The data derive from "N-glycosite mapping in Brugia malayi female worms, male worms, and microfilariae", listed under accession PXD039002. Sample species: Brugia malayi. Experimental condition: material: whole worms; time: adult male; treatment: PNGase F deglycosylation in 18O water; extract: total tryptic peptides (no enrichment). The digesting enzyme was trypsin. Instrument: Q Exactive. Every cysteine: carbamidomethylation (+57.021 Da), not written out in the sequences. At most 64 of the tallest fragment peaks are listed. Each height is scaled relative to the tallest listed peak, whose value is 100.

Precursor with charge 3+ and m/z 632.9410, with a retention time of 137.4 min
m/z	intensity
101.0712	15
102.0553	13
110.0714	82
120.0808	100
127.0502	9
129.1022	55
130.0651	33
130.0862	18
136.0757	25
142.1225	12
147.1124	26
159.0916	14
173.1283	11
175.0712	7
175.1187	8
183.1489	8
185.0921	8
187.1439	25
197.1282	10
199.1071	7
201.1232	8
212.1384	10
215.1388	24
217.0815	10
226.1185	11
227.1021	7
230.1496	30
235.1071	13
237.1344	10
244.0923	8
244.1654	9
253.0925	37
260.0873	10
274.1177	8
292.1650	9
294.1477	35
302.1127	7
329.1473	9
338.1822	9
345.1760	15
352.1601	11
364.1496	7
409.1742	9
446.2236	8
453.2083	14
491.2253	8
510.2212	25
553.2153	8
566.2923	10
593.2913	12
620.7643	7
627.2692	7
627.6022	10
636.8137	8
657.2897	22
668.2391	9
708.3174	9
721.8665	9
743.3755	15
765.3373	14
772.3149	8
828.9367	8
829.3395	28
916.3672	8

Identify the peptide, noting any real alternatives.
* LTVHDWNDSGDFTDM(+15.99)K - 99%

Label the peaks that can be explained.
imm. H 110.0714
imm. F 120.0808
y1-H2O 129.1022
y1-NH3 130.0862
y1 147.1124
imm. W 159.0916
TV-CO internal 173.1283
a2 187.1439
b2-H2O 197.1282
TV internal 201.1232
b2 215.1388
TD internal 217.0815
y2-CH4SO 230.1496
VH internal 237.1344
HD internal 253.0925
DSG internal 260.0873
DW-CO internal 274.1177
y2 294.1477
DW internal 302.1127
y5(2+) 329.1473
TVH internal 338.1822
y3-CH4SO 345.1760
VHD internal 352.1601
DFT internal 364.1496
y3 409.1742
y4-CH4SO 446.2236
TVHD internal 453.2083
b8(2+) 491.2253
y4 510.2212
HDWN internal 553.2153
b5 566.2923
y5-CH4SO 593.2913
b11(2+) 620.7643
prec-NH3(3+) 627.2692
prec-NH3(3+)+i 627.6022
y5 657.2897
y6-CH4SO 708.3174
y7-CH4SO 765.3373
y6 772.3149
y7 829.3395
y8 916.3672

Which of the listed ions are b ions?
b2, b5, b8 and b11.

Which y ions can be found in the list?
y1, y2, y3, y4, y5, y6, y7 and y8.